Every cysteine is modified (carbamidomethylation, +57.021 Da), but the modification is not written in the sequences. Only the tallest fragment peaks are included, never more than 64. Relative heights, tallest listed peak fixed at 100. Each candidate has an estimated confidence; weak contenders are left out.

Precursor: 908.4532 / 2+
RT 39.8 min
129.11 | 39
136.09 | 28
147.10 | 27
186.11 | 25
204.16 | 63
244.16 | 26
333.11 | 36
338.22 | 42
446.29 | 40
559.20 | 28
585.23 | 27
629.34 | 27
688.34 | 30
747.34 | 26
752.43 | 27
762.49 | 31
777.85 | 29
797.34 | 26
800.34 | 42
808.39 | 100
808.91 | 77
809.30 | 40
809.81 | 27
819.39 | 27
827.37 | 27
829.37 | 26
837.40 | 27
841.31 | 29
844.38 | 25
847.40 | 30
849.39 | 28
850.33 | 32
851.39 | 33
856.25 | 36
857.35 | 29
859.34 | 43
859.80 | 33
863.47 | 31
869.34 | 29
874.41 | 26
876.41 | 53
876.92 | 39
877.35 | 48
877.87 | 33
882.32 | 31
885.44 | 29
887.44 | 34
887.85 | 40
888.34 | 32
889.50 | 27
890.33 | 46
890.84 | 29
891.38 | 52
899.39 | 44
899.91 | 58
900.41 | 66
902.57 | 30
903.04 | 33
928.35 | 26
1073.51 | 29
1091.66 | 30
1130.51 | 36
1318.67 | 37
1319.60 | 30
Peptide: VTHCSTGGGASLELLEGK [99%]
Modified residues: only the fixed ones
Formula: C75H126N22O28S
Theoretical neutral mass: 1814.8833 Da
Mass error: +4.7 ppm
Cleavages seen: 14 of 17
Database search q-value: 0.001
Order taken from the database: V1-T2, G9-A10, S11-L12
Interpreted peaks: 129.11 is y1-18 | 147.10 is y1 | 186.11 is y2-18 | 204.16 is y2 | 333.11 is y3 | 338.22 is b3 | 446.29 is y4 | 585.23 is b5 | 629.34 is b13^2 | 688.34 is y6 | 800.34 is b8 | 808.39 is y16^2 | 829.37 is a9 | 899.39 is precursor-18^2 | 928.35 is b10 | 1073.51 is y11 | 1130.51 is y12 | 1318.67 is y14 | 1319.60 is y14 M+1

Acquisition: The proteins underwent trypsin digestion. MS/MS on Orbitrap Fusion, fragmentation by HCD. Expect fragment mass errors of up to 0.5 m/z.